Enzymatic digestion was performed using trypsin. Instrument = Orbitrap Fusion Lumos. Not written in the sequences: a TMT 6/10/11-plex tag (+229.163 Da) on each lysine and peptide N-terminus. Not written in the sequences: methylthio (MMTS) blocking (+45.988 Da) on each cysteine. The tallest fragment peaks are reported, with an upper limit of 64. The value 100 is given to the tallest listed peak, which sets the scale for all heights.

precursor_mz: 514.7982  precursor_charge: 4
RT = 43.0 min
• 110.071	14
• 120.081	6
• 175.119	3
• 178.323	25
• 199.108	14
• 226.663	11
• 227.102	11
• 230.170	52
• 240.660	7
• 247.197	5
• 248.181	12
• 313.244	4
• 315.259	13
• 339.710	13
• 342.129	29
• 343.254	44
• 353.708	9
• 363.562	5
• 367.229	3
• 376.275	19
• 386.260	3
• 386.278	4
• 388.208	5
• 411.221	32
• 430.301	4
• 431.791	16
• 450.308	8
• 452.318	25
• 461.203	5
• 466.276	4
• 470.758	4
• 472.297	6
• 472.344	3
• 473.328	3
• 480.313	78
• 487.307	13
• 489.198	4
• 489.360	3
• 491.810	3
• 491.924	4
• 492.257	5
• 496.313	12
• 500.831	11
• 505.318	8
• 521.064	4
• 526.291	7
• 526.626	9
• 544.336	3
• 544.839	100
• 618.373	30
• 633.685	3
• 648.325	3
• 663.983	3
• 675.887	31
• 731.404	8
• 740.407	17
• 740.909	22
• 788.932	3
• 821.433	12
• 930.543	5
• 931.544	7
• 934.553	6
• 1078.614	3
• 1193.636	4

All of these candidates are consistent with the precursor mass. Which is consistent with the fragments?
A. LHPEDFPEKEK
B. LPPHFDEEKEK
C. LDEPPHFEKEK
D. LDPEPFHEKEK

LHPEDFPEKEK (A). Matches (b and y ions) = 17 for A, 5 for B, 5 for C and 5 for D.

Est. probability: 0.99
Peak assignments:
ion	m/z
y5++	544.839
b2	480.313
cleaved tag	230.170
b1	343.254
b5++	411.221
y7++	675.887
y6++	618.373
internal-PED	342.129
a2	452.318
y8++ isotope	740.909
y1	376.275
y8++	740.407
y3++	431.791
imm. H	110.071
internal-PE-CO	199.108
a1	315.259
y2-H2O	487.307
b5	821.433
y4++	496.313
internal-PE	227.102
b4++	353.708
y9+++ isotope	526.626
y2	505.318
y8-H2O++	731.404
y9+++	526.291
b2++	240.660
imm. F	120.081
y5+++	363.562
internal-PEDF	489.198
y9++	788.932